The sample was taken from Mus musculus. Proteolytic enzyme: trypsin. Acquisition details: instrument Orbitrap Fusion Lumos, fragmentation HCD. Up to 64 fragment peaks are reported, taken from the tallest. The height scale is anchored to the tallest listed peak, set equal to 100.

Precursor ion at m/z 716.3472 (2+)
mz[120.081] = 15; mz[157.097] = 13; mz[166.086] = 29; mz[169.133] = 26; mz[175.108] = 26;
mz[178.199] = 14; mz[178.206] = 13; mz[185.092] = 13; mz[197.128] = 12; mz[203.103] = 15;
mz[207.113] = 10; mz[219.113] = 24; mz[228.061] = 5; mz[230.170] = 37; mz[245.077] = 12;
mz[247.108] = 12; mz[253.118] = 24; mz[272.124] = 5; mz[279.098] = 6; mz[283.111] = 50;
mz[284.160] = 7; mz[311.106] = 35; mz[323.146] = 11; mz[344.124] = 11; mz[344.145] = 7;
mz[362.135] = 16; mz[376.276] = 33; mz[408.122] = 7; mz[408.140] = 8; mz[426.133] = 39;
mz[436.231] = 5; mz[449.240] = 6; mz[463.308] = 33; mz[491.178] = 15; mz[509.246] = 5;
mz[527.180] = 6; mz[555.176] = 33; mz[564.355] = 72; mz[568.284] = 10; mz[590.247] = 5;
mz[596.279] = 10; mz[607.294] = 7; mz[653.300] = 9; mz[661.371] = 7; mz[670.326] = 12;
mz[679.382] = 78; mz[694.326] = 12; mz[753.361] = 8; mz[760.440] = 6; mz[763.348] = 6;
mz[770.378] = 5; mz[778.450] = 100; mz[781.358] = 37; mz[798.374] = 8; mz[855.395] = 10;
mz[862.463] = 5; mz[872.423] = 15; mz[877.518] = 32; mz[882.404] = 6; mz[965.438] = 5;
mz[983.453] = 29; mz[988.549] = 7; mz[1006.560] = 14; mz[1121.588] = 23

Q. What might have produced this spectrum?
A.
  M[Oxidation]YDEVVDTSK[TMT6plex] | 99%

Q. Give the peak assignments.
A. 230.170 -> whole tag; 245.077 -> DE internal; 247.108 -> b2-CH4SO; 279.098 -> YD internal; 283.111 -> a2; 311.106 -> b2; 344.145 -> DEV internal; 362.135 -> b3-CH4SO; 376.276 -> y1; 408.122 -> b3-H2O; 408.140 -> YDE internal; 426.133 -> b3; 463.308 -> y2; 491.178 -> b4-CH4SO; 527.180 -> a4; 555.176 -> b4; 564.355 -> y3; 590.247 -> b5-CH4SO; 661.371 -> y4-H2O; 679.382 -> y4; 760.440 -> y5-H2O; 778.450 -> y5; 877.518 -> y6; 988.549 -> y7-H2O; 1006.560 -> y7; 1121.588 -> y8